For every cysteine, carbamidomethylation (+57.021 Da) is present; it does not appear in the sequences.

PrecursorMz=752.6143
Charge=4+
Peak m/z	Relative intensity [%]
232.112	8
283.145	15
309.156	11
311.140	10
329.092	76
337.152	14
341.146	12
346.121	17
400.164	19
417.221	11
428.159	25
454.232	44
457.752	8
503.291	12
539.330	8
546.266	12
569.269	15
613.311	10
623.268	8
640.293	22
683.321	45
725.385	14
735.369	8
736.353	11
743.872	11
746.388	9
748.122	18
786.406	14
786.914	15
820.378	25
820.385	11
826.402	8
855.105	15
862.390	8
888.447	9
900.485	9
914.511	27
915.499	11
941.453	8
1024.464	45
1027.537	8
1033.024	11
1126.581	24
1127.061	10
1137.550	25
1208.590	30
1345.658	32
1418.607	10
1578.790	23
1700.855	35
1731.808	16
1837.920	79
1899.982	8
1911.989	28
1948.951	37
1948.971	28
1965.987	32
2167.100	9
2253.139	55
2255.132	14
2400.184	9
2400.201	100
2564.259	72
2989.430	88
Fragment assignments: y3 +QNR (417.221), y4 +E (546.266), y5 +H (683.321), y6 +H (820.378), y8 +GF (1024.464), y9 +L (1137.550), y10 +A (1208.590), y11 +H (1345.658), y13++ +LL (786.406), y14 +E (1700.855), y15 +H (1837.920), y15+++ (613.311), y16 +Q (1965.987), y17++ +V (1033.024), y19 +ST (2253.139), y19++ (1127.061), y20 +F (2400.201), y21+++ +Y (855.105), y23+++ +CV (941.453), b3 +QGC (346.121), y16-NH3 (1948.951), b3-NH3 (329.092), b4-NH3 (428.159), b12-H2O (1418.607), precursor-H2O++++ (748.122), internal YF-CO (283.145), internal YF (311.140), y13++ isotope (786.914)
Hits: {"QGCVYFSTVQHELLHALGFHHEQNR": "very high"}
PTMs: only the fixed ones
Calculated monoisotopic mass: 3006.4307 Da
Error: -0.9 ppm
Bonds covered: 18 of 24
From protein: Metalloendopeptidase (npsn, F1REP3)
Residues: 165-189
Observed mass: 3006.428 Da

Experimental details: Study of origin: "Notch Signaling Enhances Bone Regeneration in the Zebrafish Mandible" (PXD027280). Species: Danio rerio. Conditions of this sample: material: regenerating mandible tissue. Cleavage enzyme: trypsin. The mass spectrometer was Q Exactive HF. Multiply charged fragments may be listed at their singly charged m/z, since the data were charge-deconvoluted.